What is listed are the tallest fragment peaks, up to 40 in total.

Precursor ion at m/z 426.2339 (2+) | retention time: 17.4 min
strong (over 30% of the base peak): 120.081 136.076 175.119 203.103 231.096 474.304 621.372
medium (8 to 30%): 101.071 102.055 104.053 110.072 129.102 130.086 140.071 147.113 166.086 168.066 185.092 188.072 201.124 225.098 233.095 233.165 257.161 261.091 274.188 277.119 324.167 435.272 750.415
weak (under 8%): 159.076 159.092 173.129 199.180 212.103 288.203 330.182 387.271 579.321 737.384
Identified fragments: 175.119 is y1 +R, 274.188 is y2 +V, 387.271 is y3 +L, 474.304 is y4 +S, 621.372 is y5 +F, 750.415 is y6 +E, 231.096 is b2 +TE, 257.161 is y2-NH3, 203.103 is a2, 173.129 is internal SL-CO, 201.124 is internal SL, 277.119 is internal EF, 102.055 is immonium E, 120.081 is immonium F
Interpretation: TEFSLVR (99%)
Mods: none
Chemical formula: C38H62N10O12
Calculated mass: 850.4549 Da
Precursor error: -1.9 ppm
Bond coverage: 6 of 6
Protein's organism: Saccharomyces cerevisiae
Measured neutral mass: 850.453 Da
Residues the ladder does not order: none

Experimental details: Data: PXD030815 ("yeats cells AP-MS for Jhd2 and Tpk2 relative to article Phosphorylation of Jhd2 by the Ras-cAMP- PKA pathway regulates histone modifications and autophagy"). Sample species: Saccharomyces cerevisiae. Conditions of this sample: material: affinity-purified protein complexes from cell lysate; medium: YPD rich medium; time: grown to OD600 1.0; extract: anti-FLAG or IgG bead affinity purification, on-bead trypsin digest. Peptides were produced with trypsin as the protease. Instrument: Q Exactive HF, HCD.